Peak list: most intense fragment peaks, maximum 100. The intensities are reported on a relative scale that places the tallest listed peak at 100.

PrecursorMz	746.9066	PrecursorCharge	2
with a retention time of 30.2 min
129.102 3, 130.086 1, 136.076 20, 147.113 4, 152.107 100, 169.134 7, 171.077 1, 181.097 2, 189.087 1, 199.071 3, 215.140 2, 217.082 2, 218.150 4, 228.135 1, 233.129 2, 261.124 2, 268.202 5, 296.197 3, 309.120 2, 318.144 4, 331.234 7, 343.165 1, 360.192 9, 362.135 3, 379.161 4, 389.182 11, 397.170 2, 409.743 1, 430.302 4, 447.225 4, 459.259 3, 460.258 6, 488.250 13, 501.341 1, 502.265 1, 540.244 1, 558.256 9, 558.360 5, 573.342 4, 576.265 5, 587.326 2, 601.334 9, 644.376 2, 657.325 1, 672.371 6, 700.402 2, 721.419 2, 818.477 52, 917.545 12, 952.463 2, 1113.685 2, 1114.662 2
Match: ESYK(+68.03)VPYGAVLAK (very high, 99%)
Modifications: crotonylation on K4; Elemental formula: C71H109N15O20; Monoisotopic mass: 1491.7973 Da; Mass error: +0.9 ppm; Share of listed intensity explained: 55%; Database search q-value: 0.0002; Protein match: DNA-directed RNA polymerase subunit beta' (rpoC, P0A8T8); Residues: 993-1005; Organism: Escherichia coli; Residues the ladder does not order: E1-S2, Y3-K4
Fragment annotation:
y1-H2O+	129.102
y1-NH3+	130.086
immonium Y	136.076
y1+	147.113
a2+	189.087
b2-H2O+	199.071
b2+	217.082
y2+	218.150
int(GAV)	228.135
int(PYG)	318.144
y3+	331.234
int(VPY)	360.192
b3-H2O+	362.135
int(PYGA)	389.182
y8++	409.743
y4+	430.302
int(SYK(+68.03))	447.225
int(YK(+68.03)V)	459.259
int(PYGAV)	488.250
y5+	501.341
b4-H2O+	558.256
y6+	558.360
b4+	576.265
int(PYGAVL)	601.334
b5-H2O+	657.325
y7+	721.419
y8+	818.477
y9+	917.545

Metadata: Source species: Escherichia coli. Conditions of this sample: material: whole-cell protein; genotype: wild type; extract: crotonyl-lysine peptide enrichment. Digestion of the proteins employed trypsin. Peptides were fragmented with HCD and the spectra were recorded on Q Exactive.